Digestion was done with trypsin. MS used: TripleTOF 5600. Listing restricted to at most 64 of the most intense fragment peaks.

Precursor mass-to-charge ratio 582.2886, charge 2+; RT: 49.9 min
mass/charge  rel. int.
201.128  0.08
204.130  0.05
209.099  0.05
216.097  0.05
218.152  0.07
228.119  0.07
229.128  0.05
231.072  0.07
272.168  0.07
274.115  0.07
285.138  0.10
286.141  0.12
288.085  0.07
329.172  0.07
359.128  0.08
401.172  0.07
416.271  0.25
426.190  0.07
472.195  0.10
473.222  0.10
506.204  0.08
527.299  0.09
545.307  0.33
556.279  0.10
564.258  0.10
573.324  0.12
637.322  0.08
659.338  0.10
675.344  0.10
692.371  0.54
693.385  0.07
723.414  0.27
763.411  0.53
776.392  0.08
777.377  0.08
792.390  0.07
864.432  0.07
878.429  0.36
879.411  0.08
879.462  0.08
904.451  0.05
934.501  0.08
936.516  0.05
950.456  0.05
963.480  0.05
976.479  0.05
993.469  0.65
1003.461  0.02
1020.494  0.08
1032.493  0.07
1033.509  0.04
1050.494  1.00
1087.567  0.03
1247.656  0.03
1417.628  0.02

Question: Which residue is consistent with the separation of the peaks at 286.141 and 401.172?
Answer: Observed 115.031, residue mass 115.027, matched to aspartate (D).

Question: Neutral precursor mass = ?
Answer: 1162.563 Da, obtained as 2 × (m/z − 1.00728).

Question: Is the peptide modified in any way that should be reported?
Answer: None to report.

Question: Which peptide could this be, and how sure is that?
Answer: LGDDAFEQLR
Probability correct: 0.99
Runners-up: none found

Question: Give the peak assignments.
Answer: y9 (1050.494), y8 (993.469), y5 (692.371), y6 (763.411), y7 (878.429), y4 (545.307), b3 (286.141), y5-NH3 (675.344), b5 (472.195), y4-H2O (527.299), b4 (401.172), y9-H2O (1032.493), int. GDD (288.085)

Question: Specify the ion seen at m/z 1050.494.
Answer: For m/z 1050.494, the assignment is y9: the last 9 residues (GDDAFEQLR), charge 1+.

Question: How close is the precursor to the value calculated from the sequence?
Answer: The m/z should be 582.2882 in theory, so the error is +0.7 ppm.

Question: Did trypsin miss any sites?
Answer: No site was missed.